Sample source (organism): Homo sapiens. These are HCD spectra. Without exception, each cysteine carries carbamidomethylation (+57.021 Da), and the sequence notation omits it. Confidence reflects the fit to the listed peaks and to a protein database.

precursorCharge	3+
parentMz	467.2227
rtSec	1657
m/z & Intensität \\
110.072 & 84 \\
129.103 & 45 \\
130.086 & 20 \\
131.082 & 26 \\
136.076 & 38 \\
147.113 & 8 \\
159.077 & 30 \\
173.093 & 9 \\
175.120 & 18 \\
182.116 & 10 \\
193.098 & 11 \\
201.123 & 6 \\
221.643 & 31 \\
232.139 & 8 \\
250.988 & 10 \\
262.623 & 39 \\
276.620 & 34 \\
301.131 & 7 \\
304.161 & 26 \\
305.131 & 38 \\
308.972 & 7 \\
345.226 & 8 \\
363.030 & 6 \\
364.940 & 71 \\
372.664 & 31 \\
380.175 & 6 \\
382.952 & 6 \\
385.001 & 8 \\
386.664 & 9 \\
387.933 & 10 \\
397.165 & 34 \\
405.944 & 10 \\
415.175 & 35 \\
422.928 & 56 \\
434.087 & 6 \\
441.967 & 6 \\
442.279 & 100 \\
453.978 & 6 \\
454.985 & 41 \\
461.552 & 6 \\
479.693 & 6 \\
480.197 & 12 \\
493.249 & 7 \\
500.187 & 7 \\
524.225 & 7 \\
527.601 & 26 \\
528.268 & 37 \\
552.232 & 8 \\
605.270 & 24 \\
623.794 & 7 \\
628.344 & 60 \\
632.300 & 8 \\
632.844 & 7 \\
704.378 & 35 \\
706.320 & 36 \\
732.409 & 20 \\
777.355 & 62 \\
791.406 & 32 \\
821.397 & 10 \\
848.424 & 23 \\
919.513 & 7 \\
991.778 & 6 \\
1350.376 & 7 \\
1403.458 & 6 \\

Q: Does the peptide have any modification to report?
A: No, nothing to report.

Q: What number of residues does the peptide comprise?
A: A total of 12 residues.

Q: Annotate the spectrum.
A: y1 +R = 175.120; y2 +G = 232.139; y3 +L = 345.226; y4 +P = 442.279; y4++ = 221.643; y6 +GE = 628.344; y7 +Y = 791.406; y8 +G = 848.424; y9++ +H = 493.249; b2 +HY = 301.131; b3 +N = 415.175; b4 +H = 552.232; b4++ = 276.620; b5++ +G = 305.131; b6++ +Y = 386.664; b8++ +GE = 479.693; b3-H2O = 397.165; precursor-NH3+++ = 461.552; imm. H = 110.072; imm. Y = 136.076

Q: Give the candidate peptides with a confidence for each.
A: HYNHGYGEPLGR
P(correct): 0.99
Other possibilities: -